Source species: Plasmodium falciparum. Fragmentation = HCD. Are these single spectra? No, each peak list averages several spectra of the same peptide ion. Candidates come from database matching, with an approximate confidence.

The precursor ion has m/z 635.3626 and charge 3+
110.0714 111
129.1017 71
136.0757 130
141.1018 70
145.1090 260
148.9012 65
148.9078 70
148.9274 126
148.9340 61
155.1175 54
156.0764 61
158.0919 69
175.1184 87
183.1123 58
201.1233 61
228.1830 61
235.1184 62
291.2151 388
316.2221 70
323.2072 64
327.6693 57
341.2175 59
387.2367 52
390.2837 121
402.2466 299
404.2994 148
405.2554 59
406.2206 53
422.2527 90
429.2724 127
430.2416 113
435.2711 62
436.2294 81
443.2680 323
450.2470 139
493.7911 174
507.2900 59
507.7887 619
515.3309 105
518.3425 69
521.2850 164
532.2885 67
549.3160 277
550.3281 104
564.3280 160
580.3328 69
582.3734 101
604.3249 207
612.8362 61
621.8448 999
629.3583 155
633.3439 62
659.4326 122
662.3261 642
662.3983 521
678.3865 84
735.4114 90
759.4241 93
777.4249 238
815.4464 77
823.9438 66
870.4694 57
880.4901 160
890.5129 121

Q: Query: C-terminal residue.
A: It is arginine (R).

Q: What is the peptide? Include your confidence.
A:
- (+144.10)-IEK(+144.10)PEEIDINFIR (0.99)

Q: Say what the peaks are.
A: 145.1090 intact tag, 158.0919 y1-NH3, 175.1184 y1, 387.2367 b2, 402.2466 internal EK(+144.10), 435.2711 y3, 443.2680 b5++, 507.7887 b6++, 532.2885 y4-NH3, 549.3160 y4, 550.3281 y4 13C, 564.3280 b7++, 612.8362 b8-H2O++, 621.8448 b8++, 629.3583 parent-H2O+++, 659.4326 b3, 662.3983 y5, 678.3865 b9++, 735.4114 b10++, 759.4241 y11++, 777.4249 y6, 823.9438 y12++, 890.5129 y7

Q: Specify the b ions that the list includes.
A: b2, b3, b5, b6, b7, b8, b9 and b10.